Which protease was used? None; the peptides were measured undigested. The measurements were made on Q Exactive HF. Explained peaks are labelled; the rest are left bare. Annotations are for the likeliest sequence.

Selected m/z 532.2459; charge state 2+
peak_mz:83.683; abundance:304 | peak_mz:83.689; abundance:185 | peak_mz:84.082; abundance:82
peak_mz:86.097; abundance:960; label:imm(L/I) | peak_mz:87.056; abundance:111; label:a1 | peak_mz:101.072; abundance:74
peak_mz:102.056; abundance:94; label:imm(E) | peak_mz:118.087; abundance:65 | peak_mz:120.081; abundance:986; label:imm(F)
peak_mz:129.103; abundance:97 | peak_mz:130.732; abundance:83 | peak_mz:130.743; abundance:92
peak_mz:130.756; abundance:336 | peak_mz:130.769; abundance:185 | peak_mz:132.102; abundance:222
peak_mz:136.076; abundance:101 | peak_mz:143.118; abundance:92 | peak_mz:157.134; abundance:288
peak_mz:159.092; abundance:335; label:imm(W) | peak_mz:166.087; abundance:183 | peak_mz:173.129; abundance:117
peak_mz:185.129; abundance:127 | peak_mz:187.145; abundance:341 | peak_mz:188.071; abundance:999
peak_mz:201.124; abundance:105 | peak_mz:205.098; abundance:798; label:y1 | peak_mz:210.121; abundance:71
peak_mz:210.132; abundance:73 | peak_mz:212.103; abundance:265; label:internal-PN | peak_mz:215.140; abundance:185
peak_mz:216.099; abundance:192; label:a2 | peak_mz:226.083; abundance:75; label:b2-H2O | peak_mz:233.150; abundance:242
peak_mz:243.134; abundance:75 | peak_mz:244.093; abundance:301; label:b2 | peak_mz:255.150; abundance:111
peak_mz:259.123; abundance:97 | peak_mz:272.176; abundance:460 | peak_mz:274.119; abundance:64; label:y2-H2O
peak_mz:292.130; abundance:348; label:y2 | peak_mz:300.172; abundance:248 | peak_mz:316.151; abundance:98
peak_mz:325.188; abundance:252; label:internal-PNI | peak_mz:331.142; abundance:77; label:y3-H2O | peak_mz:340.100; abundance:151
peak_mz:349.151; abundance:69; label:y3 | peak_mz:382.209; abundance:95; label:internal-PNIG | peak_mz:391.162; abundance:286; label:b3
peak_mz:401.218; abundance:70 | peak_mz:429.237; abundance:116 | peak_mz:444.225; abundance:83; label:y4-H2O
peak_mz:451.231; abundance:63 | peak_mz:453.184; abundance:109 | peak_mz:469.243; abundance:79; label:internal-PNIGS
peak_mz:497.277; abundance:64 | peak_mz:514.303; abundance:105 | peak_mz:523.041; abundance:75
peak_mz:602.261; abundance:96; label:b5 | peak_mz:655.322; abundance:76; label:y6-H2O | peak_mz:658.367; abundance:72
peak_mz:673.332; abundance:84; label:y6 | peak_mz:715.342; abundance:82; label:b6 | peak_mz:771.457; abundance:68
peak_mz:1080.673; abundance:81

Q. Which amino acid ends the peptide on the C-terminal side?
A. That is tryptophan (W).

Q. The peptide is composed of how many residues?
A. 9 residues.

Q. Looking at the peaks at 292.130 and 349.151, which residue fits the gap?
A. A gap of 57.021 fits glycine (G), residue mass 57.021.

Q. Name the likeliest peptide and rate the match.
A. NEFPNIGSW
Match confidence: 0.99

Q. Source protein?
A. E3 ubiquitin-protein ligase UBR4 (UBR4, Q5T4S7), residues 1239 to 1247.